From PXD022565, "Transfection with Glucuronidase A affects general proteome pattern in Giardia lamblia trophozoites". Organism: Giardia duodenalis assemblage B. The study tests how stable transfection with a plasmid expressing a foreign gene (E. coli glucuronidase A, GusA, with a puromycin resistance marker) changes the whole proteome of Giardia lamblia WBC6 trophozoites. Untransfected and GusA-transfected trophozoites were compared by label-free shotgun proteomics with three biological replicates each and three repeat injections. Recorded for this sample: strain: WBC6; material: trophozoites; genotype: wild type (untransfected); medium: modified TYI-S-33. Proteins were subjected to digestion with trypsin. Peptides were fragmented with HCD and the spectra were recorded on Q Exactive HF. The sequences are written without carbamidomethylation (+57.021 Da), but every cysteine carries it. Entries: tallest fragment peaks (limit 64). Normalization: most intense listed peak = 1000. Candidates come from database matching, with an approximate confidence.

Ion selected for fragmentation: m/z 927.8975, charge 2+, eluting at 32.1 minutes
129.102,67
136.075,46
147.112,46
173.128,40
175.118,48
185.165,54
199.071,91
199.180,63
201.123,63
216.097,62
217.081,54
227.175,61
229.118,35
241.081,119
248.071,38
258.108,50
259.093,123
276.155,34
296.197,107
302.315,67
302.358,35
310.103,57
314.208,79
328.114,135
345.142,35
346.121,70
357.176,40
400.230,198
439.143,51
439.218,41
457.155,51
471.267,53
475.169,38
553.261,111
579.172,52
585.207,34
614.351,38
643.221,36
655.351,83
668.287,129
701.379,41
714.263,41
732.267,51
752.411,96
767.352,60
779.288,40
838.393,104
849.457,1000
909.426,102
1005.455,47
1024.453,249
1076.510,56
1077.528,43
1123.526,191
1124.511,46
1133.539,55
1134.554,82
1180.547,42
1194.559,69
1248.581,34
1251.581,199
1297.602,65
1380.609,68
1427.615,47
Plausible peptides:
* ESEEEGAVDAAVDNYEK 0.99
Calculated mass: 1853.7803 Da
Explained intensity: 40%
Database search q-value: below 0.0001
Fragment ions: y1-H2O+ (129.102), imm(Y) (136.075), y1+ (147.112), b2-H2O+ (199.071), b2+ (217.081), int EGA (258.108), y2+ (276.155), b3-H2O+ (328.114), b3+ (346.121), int EGAV (357.176), y3+ (439.218), b4-H2O+ (457.155), b4+ (475.169), y4+ (553.261), b6-H2O+ (643.221), y5+ (668.287), b7-H2O+ (714.263), b7+ (732.267), y6+ (767.352), y7+ (838.393), y8+ (909.426), y9+ (1024.453), y10+ (1123.526), y11+ (1194.559), y12+ (1251.581), y13+ (1380.609)
Probable co-eluting peptide: LLSLSCSEDPPPSAPQR, charge 2, m/z 927.46; its peaks: y1+ (175.118), b2+ (227.175), b3+ (314.208), y3+ (400.230), y4+ (471.267), y6+ (655.351), y8+ (849.457), b9+ (1005.455), y13+ (1427.615)